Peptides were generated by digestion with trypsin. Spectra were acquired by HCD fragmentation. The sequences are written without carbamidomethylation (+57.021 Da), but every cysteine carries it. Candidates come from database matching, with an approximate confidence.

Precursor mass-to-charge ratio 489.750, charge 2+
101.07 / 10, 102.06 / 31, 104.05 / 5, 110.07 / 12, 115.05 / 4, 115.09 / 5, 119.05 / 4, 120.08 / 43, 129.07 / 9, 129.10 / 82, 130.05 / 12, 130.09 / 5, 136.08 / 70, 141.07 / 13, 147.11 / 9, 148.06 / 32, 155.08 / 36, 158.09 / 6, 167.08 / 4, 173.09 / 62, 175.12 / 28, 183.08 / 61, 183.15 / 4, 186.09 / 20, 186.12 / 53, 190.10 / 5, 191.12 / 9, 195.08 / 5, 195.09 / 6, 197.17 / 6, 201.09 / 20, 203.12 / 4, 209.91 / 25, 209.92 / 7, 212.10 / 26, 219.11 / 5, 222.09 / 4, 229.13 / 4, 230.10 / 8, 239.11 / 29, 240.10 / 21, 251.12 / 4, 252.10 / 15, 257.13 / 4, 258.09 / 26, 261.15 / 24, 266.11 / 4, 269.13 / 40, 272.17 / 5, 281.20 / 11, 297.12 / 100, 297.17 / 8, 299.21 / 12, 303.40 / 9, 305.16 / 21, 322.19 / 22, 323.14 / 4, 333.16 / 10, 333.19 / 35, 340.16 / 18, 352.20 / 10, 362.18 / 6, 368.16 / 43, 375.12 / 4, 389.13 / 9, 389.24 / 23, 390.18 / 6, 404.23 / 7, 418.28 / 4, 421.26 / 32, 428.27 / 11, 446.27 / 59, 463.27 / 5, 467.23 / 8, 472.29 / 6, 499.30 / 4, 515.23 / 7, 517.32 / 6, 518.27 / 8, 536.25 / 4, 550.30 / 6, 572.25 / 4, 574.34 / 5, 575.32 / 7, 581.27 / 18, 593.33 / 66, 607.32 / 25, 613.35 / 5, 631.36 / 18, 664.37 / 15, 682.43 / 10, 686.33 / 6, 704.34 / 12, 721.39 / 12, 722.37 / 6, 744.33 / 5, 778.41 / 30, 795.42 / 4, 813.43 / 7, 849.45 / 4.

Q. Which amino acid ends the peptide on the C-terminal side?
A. That is glutamate (E).

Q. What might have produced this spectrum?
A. EAGGAFGKLE (confidence 99%)

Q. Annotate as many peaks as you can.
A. [(101.07, "int AG-CO"), (102.06, "a_1"), (115.05, "int GG"), (120.08, "imm F"), (129.07, "int AG"), (130.05, "y_1-H2O"), (148.06, "y_1"), (173.09, "a_2"), (183.08, "b_2-H2O"), (186.09, "int AGG"), (186.12, "int GK"), (191.12, "int AF-CO"), (201.09, "b_2"), (219.11, "int AF"), (240.10, "b_3-H2O"), (257.13, "int AGGA"), (261.15, "y_2"), (297.12, "b_4-H2O"), (297.17, "y_5 2+"), (299.21, "int GKL"), (333.16, "int GGAF"), (333.19, "int FGK"), (368.16, "b_5-H2O"), (389.24, "y_3"), (404.23, "int AFGK"), (446.27, "y_4"), (515.23, "b_6-H2O"), (572.25, "b_7-H2O"), (575.32, "y_5-H2O"), (593.33, "y_5"), (664.37, "y_6"), (721.39, "y_7"), (778.41, "y_8"), (813.43, "b_9-H2O"), (849.45, "y_9")]

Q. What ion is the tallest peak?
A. You are looking at b_4-H2O at m/z 297.12, which corresponds to the first 4 residues (EAGG), charge 1+ after loss of water.

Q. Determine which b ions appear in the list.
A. b2.